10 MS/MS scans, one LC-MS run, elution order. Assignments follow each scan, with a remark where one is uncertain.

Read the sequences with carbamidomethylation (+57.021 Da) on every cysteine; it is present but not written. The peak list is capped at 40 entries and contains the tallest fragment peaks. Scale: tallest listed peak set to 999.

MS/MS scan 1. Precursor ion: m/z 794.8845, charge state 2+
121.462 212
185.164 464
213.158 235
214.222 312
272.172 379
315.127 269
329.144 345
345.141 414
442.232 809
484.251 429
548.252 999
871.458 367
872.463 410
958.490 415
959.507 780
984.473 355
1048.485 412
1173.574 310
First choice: IVNDVSGGLADPEM[Oxidation]R
Probability correct: 0.90
Competing matches: n/a
Precursor error: -1.1 ppm
Bond coverage: 4 of 14
Peaks accounted for:
121.462 212 none
185.164 464 a2
213.158 235 b2
214.222 312 none
272.172 379 none
315.127 269 none
329.144 345 internal VND
345.141 414 none
442.232 809 b4
484.251 429 y4-CH4SO
548.252 999 y4
871.458 367 none
872.463 410 none
958.490 415 none
959.507 780 none
984.473 355 y10-CH4SO
1048.485 412 y10
1173.574 310 none

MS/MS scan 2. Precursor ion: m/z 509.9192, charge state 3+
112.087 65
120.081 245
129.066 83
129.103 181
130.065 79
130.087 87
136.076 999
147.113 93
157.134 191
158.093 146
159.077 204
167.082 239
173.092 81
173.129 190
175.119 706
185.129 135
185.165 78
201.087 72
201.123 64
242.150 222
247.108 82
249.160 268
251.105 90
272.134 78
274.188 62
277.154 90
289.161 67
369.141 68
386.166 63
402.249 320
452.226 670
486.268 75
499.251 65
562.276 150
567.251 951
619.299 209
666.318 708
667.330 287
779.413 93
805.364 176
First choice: IQGAEYSLVDYNR
Probability correct: 0.99
Competing matches: n/a
Precursor error: -0.5 ppm
Bond coverage: 7 of 12
Peaks accounted for:
112.087 65 R-NH3 immonium
120.081 245 none
129.066 83 internal GA
129.103 181 none
130.065 79 none
130.087 87 none
136.076 999 Y immonium
147.113 93 none
157.134 191 none
158.093 146 y1-NH3
159.077 204 none
167.082 239 none
173.092 81 internal AE-CO
173.129 190 internal SL-CO
175.119 706 y1
185.129 135 none
185.165 78 none
201.087 72 internal AE
201.123 64 internal SL
242.150 222 b2
247.108 82 none
249.160 268 none
251.105 90 none
272.134 78 y2-NH3
274.188 62 none
277.154 90 none
289.161 67 y2
369.141 68 none
386.166 63 internal QGAE
402.249 320 none
452.226 670 y3
486.268 75 none
499.251 65 b5
562.276 150 none
567.251 951 y4
619.299 209 none
666.318 708 y5
667.330 287 none
779.413 93 none
805.364 176 none

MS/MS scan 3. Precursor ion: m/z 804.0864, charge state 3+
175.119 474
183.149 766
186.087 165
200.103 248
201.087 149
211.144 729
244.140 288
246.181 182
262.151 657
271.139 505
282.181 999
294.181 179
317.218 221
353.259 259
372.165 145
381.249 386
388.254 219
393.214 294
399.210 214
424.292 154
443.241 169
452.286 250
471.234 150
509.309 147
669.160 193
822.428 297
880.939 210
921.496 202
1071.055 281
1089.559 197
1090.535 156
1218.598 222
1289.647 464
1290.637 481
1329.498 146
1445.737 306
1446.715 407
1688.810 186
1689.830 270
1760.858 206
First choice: AAQPLAVAGWGVAENSENKEAAVK
Probability correct: 0.90
Competing matches: n/a
Precursor error: +3.5 ppm
Bond coverage: 9 of 23
Peaks accounted for:
175.119 474 none
183.149 766 none
186.087 165 none
200.103 248 none
201.087 149 none
211.144 729 none
244.140 288 none
246.181 182 y2
262.151 657 none
271.139 505 b3
282.181 999 internal PLA
294.181 179 none
317.218 221 y3
353.259 259 none
372.165 145 internal AGWG
381.249 386 internal PLAV
388.254 219 y4
393.214 294 none
399.210 214 none
424.292 154 none
443.241 169 none
452.286 250 internal PLAVA
471.234 150 none
509.309 147 internal PLAVAG
669.160 193 none
822.428 297 none
880.939 210 none
921.496 202 none
1071.055 281 none
1089.559 197 y10
1090.535 156 none
1218.598 222 y11
1289.647 464 y12
1290.637 481 none
1329.498 146 none
1445.737 306 y14
1446.715 407 none
1688.810 186 y16
1689.830 270 none
1760.858 206 none

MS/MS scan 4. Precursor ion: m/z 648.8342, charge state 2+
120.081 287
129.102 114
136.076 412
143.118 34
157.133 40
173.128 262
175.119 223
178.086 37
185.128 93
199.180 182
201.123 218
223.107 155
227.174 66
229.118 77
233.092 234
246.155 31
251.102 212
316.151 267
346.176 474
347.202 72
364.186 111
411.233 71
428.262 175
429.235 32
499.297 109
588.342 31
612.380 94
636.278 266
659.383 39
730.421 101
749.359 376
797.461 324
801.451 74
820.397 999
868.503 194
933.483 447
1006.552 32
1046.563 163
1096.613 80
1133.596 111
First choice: YSLIALCETAR
Probability correct: 0.99
Competing matches: n/a
Precursor error: -0.4 ppm
Bond coverage: 9 of 10
Peaks accounted for:
120.081 287 none
129.102 114 none
136.076 412 Y immonium
143.118 34 none
157.133 40 internal IA-CO
173.128 262 none
175.119 223 y1
178.086 37 none
185.128 93 internal IA
199.180 182 internal LI-CO
201.123 218 none
223.107 155 a2
227.174 66 internal LI
229.118 77 none
233.092 234 b2-H2O
246.155 31 y2
251.102 212 b2
316.151 267 none
346.176 474 b3-H2O
347.202 72 y3
364.186 111 b3
411.233 71 none
428.262 175 none
429.235 32 none
499.297 109 none
588.342 31 none
612.380 94 none
636.278 266 y5
659.383 39 none
730.421 101 none
749.359 376 y6
797.461 324 none
801.451 74 none
820.397 999 y7
868.503 194 none
933.483 447 y8
1006.552 32 none
1046.563 163 y9
1096.613 80 none
1133.596 111 y10
Probable second peptide in the scan: SLDLAGQLAPGVR, charge 2, m/z 648.87; its peaks: 201.12 b2, 316.15 b3, 428.26 y4, 429.24 b4, 499.30 y5, 612.38 y6, 797.46 y8, 868.50 y9, 1096.61 y11

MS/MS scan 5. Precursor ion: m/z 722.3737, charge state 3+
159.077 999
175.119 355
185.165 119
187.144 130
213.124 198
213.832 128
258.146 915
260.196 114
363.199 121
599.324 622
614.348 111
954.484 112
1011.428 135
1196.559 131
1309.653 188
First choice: TGVLTFGYRLDEVDHVSTR
Probability correct: 0.90
Competing matches: n/a
Precursor error: +3.7 ppm
Bond coverage: 5 of 18
Peaks accounted for:
159.077 999 b2
175.119 355 y1
185.165 119 none
187.144 130 none
213.124 198 none
213.832 128 none
258.146 915 b3
260.196 114 none
363.199 121 y3
599.324 622 y5
614.348 111 none
954.484 112 y16^2
1011.428 135 none
1196.559 131 none
1309.653 188 y11-NH3

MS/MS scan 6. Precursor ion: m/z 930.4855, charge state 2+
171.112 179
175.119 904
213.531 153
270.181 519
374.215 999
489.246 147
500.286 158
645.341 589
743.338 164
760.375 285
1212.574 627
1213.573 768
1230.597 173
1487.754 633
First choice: IGVITFPGSLDDRDAQR
Probability correct: 0.90
Competing matches: n/a
Precursor error: +1.5 ppm
Bond coverage: 7 of 16
Peaks accounted for:
171.112 179 b2
175.119 904 y1
213.531 153 none
270.181 519 b3
374.215 999 y3
489.246 147 y4
500.286 158 none
645.341 589 y5
743.338 164 y6-NH3
760.375 285 y6
1212.574 627 y11-NH3
1213.573 768 y11-NH3 M+1
1230.597 173 none
1487.754 633 none

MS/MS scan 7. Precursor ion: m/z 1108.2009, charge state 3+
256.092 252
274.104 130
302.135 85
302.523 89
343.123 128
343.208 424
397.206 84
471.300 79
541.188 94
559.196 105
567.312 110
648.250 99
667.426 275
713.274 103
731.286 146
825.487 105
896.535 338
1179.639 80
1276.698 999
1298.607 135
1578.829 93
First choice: DASSSEATPIADAVTAEETAEPAPDASAPVKPAR
Probability correct: 0.90
Competing matches: n/a
Precursor error: -1.2 ppm
Bond coverage: 9 of 33
Peaks accounted for:
256.092 252 b3-H2O
274.104 130 b3
302.135 85 internal EAT
302.523 89 none
343.123 128 b4-H2O
343.208 424 y3
397.206 84 internal PIAD
471.300 79 y4
541.188 94 none
559.196 105 b6-H2O
567.312 110 internal PIADAV
648.250 99 b7
667.426 275 y6
713.274 103 none
731.286 146 b8-H2O
825.487 105 y8
896.535 338 y9
1179.639 80 y12
1276.698 999 y13
1298.607 135 none
1578.829 93 none

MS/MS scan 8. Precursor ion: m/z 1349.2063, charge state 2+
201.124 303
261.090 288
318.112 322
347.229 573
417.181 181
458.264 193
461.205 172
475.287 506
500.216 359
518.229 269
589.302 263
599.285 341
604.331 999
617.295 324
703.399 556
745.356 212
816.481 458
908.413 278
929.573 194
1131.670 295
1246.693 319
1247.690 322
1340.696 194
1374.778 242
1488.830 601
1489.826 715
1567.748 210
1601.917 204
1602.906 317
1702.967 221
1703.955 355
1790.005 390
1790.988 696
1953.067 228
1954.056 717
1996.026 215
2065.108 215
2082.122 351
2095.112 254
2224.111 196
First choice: SIMEGVQYSTINKDTTLLVEQSIK
Probability correct: 0.99
Competing matches: n/a
Precursor error: +1.4 ppm
Bond coverage: 18 of 23
Peaks accounted for:
201.124 303 b2
261.090 288 internal ME
318.112 322 internal MEG
347.229 573 y3
417.181 181 internal MEGV
458.264 193 y4-NH3
461.205 172 b4
475.287 506 y4
500.216 359 b5-H2O
518.229 269 b5
589.302 263 a6
599.285 341 b6-H2O
604.331 999 y5
617.295 324 b6
703.399 556 y6
745.356 212 b7
816.481 458 y7
908.413 278 b8
929.573 194 y8
1131.670 295 y10
1246.693 319 y11
1247.690 322 y11 M+1
1340.696 194 parent-NH3^2
1374.778 242 y12
1488.830 601 y13
1489.826 715 y13 M+1
1567.748 210 none
1601.917 204 y14
1602.906 317 none
1702.967 221 y15
1703.955 355 none
1790.005 390 y16
1790.988 696 none
1953.067 228 y17
1954.056 717 none
1996.026 215 none
2065.108 215 none
2082.122 351 none
2095.112 254 none
2224.111 196 none

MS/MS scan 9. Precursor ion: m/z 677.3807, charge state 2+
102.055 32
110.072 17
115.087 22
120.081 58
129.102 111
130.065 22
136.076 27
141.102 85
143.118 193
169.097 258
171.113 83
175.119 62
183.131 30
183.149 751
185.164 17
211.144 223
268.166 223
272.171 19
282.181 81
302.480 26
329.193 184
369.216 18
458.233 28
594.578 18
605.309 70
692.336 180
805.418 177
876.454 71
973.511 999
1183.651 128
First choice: GIPIPALSFEPGR
Probability correct: 0.75
Competing matches: GIPLPALSFEPGR (prob. 0.25)
Mass alone cannot separate the I and L versions.
Peaks accounted for, assuming the first:
102.055 32 E immonium
110.072 17 none
115.087 22 none
120.081 58 F immonium
129.102 111 none
130.065 22 none
136.076 27 none
141.102 85 internal PA-CO
143.118 193 a2
169.097 258 internal PA
171.113 83 b2
175.119 62 y1
183.131 30 none
183.149 751 internal IP-CO
185.164 17 none
211.144 223 internal IP
268.166 223 b3
272.171 19 none
282.181 81 internal IPA
302.480 26 none
329.193 184 y3
369.216 18 internal PALS
458.233 28 y4
594.578 18 none
605.309 70 y5
692.336 180 y6
805.418 177 y7
876.454 71 y8
973.511 999 y9
1183.651 128 y11

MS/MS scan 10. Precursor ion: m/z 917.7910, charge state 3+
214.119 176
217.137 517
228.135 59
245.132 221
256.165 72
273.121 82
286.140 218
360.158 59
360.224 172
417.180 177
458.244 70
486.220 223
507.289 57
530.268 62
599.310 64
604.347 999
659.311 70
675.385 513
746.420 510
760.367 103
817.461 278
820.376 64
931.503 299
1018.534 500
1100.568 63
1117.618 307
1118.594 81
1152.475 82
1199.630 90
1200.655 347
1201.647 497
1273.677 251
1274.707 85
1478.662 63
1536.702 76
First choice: MIDGLETGMM[Oxidation]GLNVGVVSNAAAPFGGVK
Probability correct: 0.50
Competing matches: MIDGLETGM[Oxidation]MGLNVGVVSNAAAPFGGVK (prob. 0.50)
The fragments leave the site open.
Peaks accounted for, assuming the first:
214.119 176 internal NV
217.137 517 a2
228.135 59 internal LN
245.132 221 b2
256.165 72 internal VGV
273.121 82 internal SNA
286.140 218 internal IDG
360.158 59 b3
360.224 172 y4
417.180 177 b4
458.244 70 internal PFGGV
486.220 223 none
507.289 57 y5
530.268 62 b5
599.310 64 none
604.347 999 y6
659.311 70 b6
675.385 513 y7
746.420 510 y8
760.367 103 b7
817.461 278 y9
820.376 64 none
931.503 299 y10
1018.534 500 y11
1100.568 63 y12-NH3
1117.618 307 y12
1118.594 81 none
1152.475 82 b11
1199.630 90 y13-NH3
1200.655 347 none
1201.647 497 none
1273.677 251 y14
1274.707 85 none
1478.662 63 b14
1536.702 76 none

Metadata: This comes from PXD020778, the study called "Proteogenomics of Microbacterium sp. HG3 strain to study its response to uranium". The sample under study is from Microbacterium sp. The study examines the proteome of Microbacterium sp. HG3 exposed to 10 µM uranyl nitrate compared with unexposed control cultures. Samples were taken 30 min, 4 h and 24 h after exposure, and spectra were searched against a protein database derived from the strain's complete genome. Proteins were separated by SDS-PAGE, gel bands were excised and digested with trypsin, and peptides were analysed by nanoLC-MS/MS with a 180-min gradient on a Q Exactive HF. Experimental condition: strain: HG3. Cleaved with trypsin. Source instrument: Q Exactive HF.